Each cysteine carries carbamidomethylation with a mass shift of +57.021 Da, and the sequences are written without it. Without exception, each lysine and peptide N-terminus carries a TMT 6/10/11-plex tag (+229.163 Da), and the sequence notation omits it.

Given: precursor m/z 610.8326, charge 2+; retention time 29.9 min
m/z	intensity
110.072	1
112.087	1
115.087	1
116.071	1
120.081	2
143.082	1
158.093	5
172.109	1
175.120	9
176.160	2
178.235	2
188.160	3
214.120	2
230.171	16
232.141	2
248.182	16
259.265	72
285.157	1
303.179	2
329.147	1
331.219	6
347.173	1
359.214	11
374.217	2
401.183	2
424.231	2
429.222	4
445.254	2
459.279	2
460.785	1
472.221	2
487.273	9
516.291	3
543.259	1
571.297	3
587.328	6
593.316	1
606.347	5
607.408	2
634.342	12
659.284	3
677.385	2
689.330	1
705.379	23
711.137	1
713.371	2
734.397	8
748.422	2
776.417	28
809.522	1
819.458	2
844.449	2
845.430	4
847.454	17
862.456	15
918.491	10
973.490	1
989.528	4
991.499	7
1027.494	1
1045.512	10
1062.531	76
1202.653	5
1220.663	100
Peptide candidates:
#1 EQFAAAAAGR (99%)
PTMs: only the fixed ones; Chemical formula: C50[13C]4H86N15[15N]O16; Precursor mass error: -0.5 ppm; Bonds covered: 9 of 9; Protein's organism: Bacillus subtilis; Neutral mass: 1219.651 Da; Order not shown by the fragments: none
Peak assignments:
110.072	1	n/a
112.087	1	immonium R-NH3
115.087	1	n/a
116.071	1	n/a
120.081	2	immonium F
143.082	1	n/a
158.093	5	y1-NH3
172.109	1	n/a
175.120	9	y1
176.160	2	n/a
178.235	2	n/a
188.160	3	n/a
214.120	2	internal AAA
230.171	16	intact tag
232.141	2	y2
248.182	16	n/a
259.265	72	n/a
285.157	1	internal AAAA
303.179	2	y3
329.147	1	n/a
331.219	6	a1
347.173	1	internal QFA
359.214	11	b1
374.217	2	y4
401.183	2	n/a
424.231	2	n/a
429.222	4	n/a
445.254	2	y5
459.279	2	a2
460.785	1	n/a
472.221	2	n/a
487.273	9	b2
516.291	3	y6
543.259	1	n/a
571.297	3	n/a
587.328	6	y7
593.316	1	n/a
606.347	5	a3
607.408	2	n/a
634.342	12	b3
659.284	3	n/a
677.385	2	a4
689.330	1	n/a
705.379	23	b4
711.137	1	n/a
713.371	2	n/a
734.397	8	y8
748.422	2	a5
776.417	28	b5
809.522	1	n/a
819.458	2	a6
844.449	2	n/a
845.430	4	y9-NH3
847.454	17	b6
862.456	15	y9
918.491	10	b7
973.490	1	n/a
989.528	4	b8
991.499	7	n/a
1027.494	1	n/a
1045.512	10	n/a
1062.531	76	n/a
1202.653	5	n/a
1220.663	100	precursor

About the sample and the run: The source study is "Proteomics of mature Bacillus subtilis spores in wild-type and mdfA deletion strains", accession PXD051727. The biological source of the sample is Bacillus subtilis PY79. Experimental condition: strain: PY79; material: mature spores; extract: high pH reversed-phase peptide fraction; fraction: 8. Protease for the digest: trypsin. Mass spectrometer used: Orbitrap Fusion.